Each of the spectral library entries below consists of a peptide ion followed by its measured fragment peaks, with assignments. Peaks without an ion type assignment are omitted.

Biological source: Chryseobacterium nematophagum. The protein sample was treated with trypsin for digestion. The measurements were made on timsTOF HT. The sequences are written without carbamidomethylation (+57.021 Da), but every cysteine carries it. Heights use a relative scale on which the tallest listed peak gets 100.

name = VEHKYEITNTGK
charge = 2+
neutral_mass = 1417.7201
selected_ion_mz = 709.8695
         mz  I(rel) [%]         ion
-----------------------------------
    366.177           6          b3
    494.277           6          b4
    520.270           3          y5
    587.294           4   y10-NH3++
    595.817           5       y10++
    657.345           2          b5
    660.335           4       y11++
    908.451           2      y8-NH3
    925.470          11          y8
   1053.550           2          y9
   1418.729         100   precursor
Conf.: high, 99%

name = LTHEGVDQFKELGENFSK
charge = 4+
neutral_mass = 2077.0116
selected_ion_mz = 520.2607
         mz  I(rel) [%]         ion
-----------------------------------
    352.195          18          b3
    481.232          22          b4
    495.256          77          y4
    526.270          26        y9++
    538.264          28          b5
    599.805          26       y10++
    607.279          24      y5-NH3
    619.312          19      b6-H2O
    624.300          29          y5
    637.322          25          b6
    642.813          23       b11++
    655.325          24   y11-NH3++
    663.299          44      y6-H2O
    681.318         100          y6
    752.360          53          b7
    794.408          36          y7
    880.423          27          b8
    923.443          45          y8
   1424.670          30     y12-NH3
   1964.922          31         y17
Conf.: high, 99%

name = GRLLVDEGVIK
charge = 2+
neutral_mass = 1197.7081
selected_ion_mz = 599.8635
         mz  I(rel) [%]         ion
-----------------------------------
    416.282           2          y4
    539.368           2          b5
    545.332           5          y5
    654.390           7          b6
    660.353           1          y6
    783.436           3          b7
    840.462          15          b8
    911.530          12          a9
    939.526          19          b9
   1024.615           3         a10
   1052.608           5         b10
   1198.718         100   precursor
Conf.: high, 99%

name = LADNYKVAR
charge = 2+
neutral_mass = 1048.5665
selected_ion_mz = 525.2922
         mz  I(rel) [%]         ion
-----------------------------------
    345.224          18          y3
    375.718           8        y6++
    424.713           7    y7-NH3++
    433.233           8        y7++
    460.239          14    y8-NH3++
    473.321          31          y4
    516.778           5 precursor-NH3++
    619.359           4      y5-NH3
    636.380          35          y5
    733.402          13      y6-NH3
    750.418          20          y6
    847.437           8      y7-H2O
    848.425          26      y7-NH3
    865.457          68          y7
    918.477          10      y8-H2O
    919.470          15      y8-NH3
    936.491         100          y8
   1049.572          44   precursor
Conf.: high, 99%